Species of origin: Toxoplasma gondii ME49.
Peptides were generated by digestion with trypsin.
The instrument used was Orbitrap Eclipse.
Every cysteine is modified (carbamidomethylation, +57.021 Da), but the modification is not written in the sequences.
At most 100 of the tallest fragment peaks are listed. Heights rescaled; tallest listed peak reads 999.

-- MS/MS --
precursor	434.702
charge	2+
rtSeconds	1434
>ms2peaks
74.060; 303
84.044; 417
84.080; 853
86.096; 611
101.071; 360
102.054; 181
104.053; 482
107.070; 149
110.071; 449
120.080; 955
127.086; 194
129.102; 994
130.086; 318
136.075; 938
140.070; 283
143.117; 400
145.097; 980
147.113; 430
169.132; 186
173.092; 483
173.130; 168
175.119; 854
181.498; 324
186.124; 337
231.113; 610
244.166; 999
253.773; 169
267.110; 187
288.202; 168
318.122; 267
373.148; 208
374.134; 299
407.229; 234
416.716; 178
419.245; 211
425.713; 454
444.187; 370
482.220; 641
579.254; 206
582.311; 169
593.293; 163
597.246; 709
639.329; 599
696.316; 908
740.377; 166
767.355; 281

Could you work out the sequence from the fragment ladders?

The precursor's neutral mass is 867.389 Da, given m/z 434.702 and charge 2+.

y ions, from the C-terminus, starting at water plus a proton (19.018):
y1 175.119: +156.101 = R
y3 482.220: +307.101 = a gap consistent with C(+57.02) + F
y4 597.246: +115.026 = D
y5 696.316: +99.070 = V
y6 767.355: +71.039 = A
Step from the last y ion to MH+: 101.04 = T

That gives TAVD(307.101 Da)R; these steps do not settle the rest.

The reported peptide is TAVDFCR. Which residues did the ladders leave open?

Gap 307.101 -> FC(cam) (307.099)
Its calculated mass is 867.391 Da, and the precursor gives 867.389.

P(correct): 0.99
Fragment matches: 74.060 a1; 120.080 immonium F; 145.097 a2; 173.092 b2; 175.119 y1; 244.166 a3; 318.122 y2-NH3; 482.220 y3; 597.246 y4; 696.316 y5; 767.355 y6